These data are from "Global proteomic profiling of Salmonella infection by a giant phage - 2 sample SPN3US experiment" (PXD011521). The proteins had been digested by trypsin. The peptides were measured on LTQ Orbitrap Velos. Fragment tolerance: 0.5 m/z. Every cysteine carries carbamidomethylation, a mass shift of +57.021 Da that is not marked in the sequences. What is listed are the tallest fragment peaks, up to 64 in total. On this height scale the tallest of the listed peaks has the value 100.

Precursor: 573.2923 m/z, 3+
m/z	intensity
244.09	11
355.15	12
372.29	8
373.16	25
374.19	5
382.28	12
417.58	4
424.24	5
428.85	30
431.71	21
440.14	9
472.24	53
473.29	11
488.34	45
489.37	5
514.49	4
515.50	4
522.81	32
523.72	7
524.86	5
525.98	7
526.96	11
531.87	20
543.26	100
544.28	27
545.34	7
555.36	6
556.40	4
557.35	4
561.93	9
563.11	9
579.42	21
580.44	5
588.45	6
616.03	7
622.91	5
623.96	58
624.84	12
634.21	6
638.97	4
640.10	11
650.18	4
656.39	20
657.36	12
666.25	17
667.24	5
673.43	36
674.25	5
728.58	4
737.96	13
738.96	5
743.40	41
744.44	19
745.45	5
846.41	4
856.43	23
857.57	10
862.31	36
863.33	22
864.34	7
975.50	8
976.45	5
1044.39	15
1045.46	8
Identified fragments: y4+ = 472.24, y6+ +AL = 656.39, y7+ +S = 743.40, y8+ +L = 856.43, b7+ = 862.31, b7++ = 431.71, b8+ +L = 975.50, b9++ +S = 531.87, b11++ +AL = 623.96, y2-NH3+ = 244.09, b9-H2O++ = 522.81, b8++ or b4+ = 488.34, y4+ isotope = 473.29, y7+ isotope = 744.44, y8+ isotope = 857.57, b7+ isotope = 863.33, b8+ isotope = 976.45
Assignment: EQMVNFILSALNPQN (moderate) / VM[+15.9949]KDCIVITQQNPR (very weak)
Measured neutral mass: 1716.855 Da